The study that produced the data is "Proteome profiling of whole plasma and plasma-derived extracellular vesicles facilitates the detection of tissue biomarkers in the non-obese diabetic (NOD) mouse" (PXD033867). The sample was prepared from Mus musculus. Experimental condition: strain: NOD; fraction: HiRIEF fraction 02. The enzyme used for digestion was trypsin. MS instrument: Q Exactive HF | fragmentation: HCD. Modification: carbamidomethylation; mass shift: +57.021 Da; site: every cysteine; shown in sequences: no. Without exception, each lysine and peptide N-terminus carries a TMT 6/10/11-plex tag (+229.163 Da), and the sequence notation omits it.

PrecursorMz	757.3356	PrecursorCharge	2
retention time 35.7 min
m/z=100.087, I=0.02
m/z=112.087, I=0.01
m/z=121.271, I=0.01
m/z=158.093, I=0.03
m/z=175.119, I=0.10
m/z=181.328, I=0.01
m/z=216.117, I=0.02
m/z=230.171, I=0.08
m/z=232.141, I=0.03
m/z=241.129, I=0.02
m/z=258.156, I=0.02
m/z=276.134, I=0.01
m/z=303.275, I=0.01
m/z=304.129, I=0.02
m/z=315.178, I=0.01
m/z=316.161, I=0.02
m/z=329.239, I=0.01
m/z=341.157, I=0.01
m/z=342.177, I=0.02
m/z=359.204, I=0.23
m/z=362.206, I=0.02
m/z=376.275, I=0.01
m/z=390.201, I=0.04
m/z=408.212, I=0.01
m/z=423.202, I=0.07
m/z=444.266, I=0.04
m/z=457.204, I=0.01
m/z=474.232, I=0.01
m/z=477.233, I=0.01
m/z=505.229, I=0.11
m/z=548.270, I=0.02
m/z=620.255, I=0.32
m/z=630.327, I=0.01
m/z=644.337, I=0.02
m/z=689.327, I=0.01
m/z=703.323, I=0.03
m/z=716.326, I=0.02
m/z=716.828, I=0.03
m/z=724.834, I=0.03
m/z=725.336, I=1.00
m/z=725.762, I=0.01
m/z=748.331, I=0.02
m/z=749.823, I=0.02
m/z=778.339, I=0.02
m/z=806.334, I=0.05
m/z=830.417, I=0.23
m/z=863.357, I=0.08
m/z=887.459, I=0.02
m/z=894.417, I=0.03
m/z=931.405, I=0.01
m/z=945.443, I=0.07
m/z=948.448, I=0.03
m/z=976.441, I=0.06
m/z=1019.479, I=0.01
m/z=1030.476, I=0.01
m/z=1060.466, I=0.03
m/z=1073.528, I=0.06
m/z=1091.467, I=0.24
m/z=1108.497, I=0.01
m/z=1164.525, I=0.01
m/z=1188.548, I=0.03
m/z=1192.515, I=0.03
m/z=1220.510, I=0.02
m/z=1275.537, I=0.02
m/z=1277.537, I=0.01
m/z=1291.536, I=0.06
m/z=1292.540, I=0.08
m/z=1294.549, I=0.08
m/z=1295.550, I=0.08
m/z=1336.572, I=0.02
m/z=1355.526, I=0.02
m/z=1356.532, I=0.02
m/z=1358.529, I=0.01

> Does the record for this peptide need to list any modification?
The answer is yes: oxidation on M9.

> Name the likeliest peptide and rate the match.
CDDWGLDTM[+15.9949]R
Conf.: firm, 99%

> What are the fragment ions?
175.12 (y1 +R); 423.20 (y3 +TM[+15.9949]); 894.42 (y7); 390.20 (b1 +C); 505.23 (b2 +D); 620.26 (b3 +D); 806.33 (b4 +W); 863.36 (b5 +G); 976.44 (b6 +L); 1091.47 (b7 +D); 1192.52 (b8 +T); 158.09 (y1-NH3); 258.16 (y2-CH4SO); 359.20 (y3-CH4SO); 474.23 (y4-CH4SO); 644.34 (y6-CH4SO); 830.42 (y7-CH4SO); 945.44 (y8-CH4SO); 1060.47 (y9-CH4SO); 362.21 (a1); 477.23 (a2); 778.34 (a4); 948.45 (a6); 1164.53 (a8); 725.34 (prec-CH4SO 2+); 748.33 (prec-H2O 2+); 112.09 (immonium R-NH3); 230.17 (cleaved tag)

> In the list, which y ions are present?
y1, y3 and y7.